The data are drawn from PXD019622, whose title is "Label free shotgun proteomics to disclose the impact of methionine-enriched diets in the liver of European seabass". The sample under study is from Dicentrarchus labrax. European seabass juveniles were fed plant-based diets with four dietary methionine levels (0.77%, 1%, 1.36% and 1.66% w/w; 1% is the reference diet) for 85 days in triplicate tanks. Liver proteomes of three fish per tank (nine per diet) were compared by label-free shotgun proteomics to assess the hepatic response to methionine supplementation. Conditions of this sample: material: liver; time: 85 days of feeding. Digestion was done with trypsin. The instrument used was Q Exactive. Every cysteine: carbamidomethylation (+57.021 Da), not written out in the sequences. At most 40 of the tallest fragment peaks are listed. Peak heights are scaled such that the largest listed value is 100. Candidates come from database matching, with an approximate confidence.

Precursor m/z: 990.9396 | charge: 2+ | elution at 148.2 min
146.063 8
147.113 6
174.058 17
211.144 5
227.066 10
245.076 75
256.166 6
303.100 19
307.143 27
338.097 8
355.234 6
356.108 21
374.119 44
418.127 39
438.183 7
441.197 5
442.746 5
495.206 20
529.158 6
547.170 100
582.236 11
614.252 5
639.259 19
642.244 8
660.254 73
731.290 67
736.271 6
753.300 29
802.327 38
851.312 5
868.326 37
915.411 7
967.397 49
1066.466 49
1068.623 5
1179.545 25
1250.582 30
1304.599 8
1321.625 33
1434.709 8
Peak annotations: 147.113 = y1 +K | 307.143 = y2 +C | 438.183 = y3 +M | 495.206 = y4 +G | 582.236 = y5 +S | 639.259 = y6 +G | 753.300 = y7 +N | 868.326 = y8 +D | 967.397 = y9 +V | 1066.466 = y10 +V | 1179.545 = y11 +L | 1250.582 = y12 +A | 1321.625 = y13 +A | 1434.709 = y14 +I | 174.058 = b1 +(ac)-M | 303.100 = b2 +E | 418.127 = b3 +D | 547.170 = b4 +E | 660.254 = b5 +I | 731.290 = b6 +A | 802.327 = b7 +A | 915.411 = b8 +L | 736.271 = y7-NH3 | 1304.599 = y13-NH3 | 529.158 = b4-H2O | 642.244 = b5-H2O | 146.063 = a1 | 227.066 = internal ED-H2O | 245.076 = internal ED | 256.166 = internal IAA | 355.234 = internal AALV | 356.108 = internal EDE-H2O | 374.119 = internal EDE
Interpretation: (ac)-MEDEIAALVVDNGSGMCK 0.99
Cleavages seen: 17 of 17
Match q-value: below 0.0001
Observed mass: 1979.865 Da